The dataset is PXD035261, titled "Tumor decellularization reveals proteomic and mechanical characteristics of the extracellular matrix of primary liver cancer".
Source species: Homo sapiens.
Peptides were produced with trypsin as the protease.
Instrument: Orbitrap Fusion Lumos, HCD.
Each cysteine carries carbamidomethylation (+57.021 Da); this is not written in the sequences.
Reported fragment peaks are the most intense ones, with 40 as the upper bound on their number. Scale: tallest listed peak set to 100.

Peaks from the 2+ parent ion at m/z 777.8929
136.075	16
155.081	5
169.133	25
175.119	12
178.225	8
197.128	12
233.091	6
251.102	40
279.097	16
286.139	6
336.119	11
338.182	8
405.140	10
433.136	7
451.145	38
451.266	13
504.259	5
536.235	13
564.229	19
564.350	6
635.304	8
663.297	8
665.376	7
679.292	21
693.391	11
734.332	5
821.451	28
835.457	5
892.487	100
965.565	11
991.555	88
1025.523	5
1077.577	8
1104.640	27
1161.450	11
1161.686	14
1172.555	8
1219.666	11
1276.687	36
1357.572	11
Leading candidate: DYGDIVAQELLYR [0.99]
Molecular formula: C70H107N17O23
Mass error: -0.9 ppm
Bonds covered: 11 of 12
Species: Homo sapiens
Precursor neutral mass: 1553.771 Da
Order not fixed by the main ion series: D1-Y2
Assignments: y1 (175.119), y2 (338.182), y3 (451.266), y4 (564.350), y5 (693.391), y6 (821.451), y7 (892.487), y8 (991.555), y9 (1104.640), y10 (1219.666), y11 (1276.687), b2 (279.097), b3 (336.119), b4 (451.145), b5 (564.229), b6 (663.297), b7 (734.332), b4-H2O (433.136), a2 (251.102), a5 (536.235), a6 (635.304), internal-GDI (286.139), imm Y (136.075)